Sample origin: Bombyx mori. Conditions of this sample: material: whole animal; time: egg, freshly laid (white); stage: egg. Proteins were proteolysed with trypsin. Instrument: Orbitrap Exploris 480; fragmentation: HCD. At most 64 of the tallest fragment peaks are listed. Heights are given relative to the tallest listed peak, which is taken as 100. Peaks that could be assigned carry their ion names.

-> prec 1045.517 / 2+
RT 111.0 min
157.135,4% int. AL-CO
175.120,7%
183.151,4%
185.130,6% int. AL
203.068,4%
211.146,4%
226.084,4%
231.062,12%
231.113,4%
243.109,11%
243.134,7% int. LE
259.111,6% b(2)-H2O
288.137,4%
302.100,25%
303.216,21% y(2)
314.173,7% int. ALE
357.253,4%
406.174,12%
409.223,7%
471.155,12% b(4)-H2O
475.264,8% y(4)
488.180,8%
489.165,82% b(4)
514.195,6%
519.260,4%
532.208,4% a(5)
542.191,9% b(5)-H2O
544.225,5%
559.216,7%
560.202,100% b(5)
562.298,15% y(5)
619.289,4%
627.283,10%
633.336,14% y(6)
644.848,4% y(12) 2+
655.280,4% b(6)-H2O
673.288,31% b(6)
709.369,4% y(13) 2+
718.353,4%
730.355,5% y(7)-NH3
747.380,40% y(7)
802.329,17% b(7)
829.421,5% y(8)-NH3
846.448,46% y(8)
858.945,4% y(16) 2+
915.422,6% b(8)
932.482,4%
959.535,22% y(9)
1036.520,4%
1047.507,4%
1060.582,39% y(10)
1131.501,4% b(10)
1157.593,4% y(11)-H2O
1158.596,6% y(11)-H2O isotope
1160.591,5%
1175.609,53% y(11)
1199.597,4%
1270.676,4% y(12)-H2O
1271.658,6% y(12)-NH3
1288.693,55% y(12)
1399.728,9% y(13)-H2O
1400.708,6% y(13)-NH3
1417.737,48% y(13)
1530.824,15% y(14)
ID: EFN[Ammonia-loss]DALELDTIVNASGDRK [moderate]
Neutral mass: 2089.019 Da